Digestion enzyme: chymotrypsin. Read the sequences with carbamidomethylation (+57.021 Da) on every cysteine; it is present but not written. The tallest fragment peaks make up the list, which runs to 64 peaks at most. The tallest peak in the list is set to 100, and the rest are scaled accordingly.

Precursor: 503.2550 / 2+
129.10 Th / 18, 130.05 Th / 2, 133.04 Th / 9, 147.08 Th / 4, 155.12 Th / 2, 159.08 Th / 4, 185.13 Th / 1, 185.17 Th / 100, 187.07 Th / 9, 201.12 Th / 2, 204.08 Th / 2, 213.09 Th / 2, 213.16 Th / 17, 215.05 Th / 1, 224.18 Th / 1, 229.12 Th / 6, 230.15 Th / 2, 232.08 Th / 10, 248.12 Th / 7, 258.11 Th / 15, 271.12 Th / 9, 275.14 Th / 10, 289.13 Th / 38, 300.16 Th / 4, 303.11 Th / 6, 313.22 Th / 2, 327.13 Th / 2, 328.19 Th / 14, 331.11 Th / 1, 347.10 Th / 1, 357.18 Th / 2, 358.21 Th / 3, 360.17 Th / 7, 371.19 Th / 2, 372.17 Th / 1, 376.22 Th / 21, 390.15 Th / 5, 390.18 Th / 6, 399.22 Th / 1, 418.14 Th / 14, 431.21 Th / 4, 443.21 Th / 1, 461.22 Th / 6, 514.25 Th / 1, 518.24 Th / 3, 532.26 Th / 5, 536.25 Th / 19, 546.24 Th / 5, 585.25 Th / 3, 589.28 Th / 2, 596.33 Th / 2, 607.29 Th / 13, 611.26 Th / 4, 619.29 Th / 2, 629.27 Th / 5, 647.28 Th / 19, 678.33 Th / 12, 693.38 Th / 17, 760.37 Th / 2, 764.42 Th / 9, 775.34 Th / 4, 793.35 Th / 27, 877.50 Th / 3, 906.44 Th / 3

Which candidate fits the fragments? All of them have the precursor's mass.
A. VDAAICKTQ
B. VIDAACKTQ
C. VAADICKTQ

B = VIDAACKTQ. Matched ions (b and y): 6 for A, 11 for B and 6 for C.

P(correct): 99%
Peak labels:
y1 147.08
y2 248.12
y3 376.22
y4 536.25
y5 607.29
y6 678.33
y7 793.35
y8 906.44
b2 213.16
b3 328.19
b4 399.22
y1-NH3 130.05
y3-H2O 358.21
y4-H2O 518.24
y5-H2O 589.28
y7-H2O 775.34
a2 185.17
int(DA-CO) 159.08
int(DA) 187.07
int(ID-CO) 201.12
int(AC-CO) 204.08
int(ID) 229.12
int(KT) 230.15
int(AC) 232.08
int(DAA) 258.11
int(CK) 289.13
int(IDA) 300.16
int(AAC) 303.11
int(ACK) 360.17
int(IDAA) 371.19
int(CKT-H2O) 372.17
int(CKT) 390.18
int(DAAC) 418.14
int(AACK) 431.21
int(ACKT) 461.22
immonium C(cam) 133.04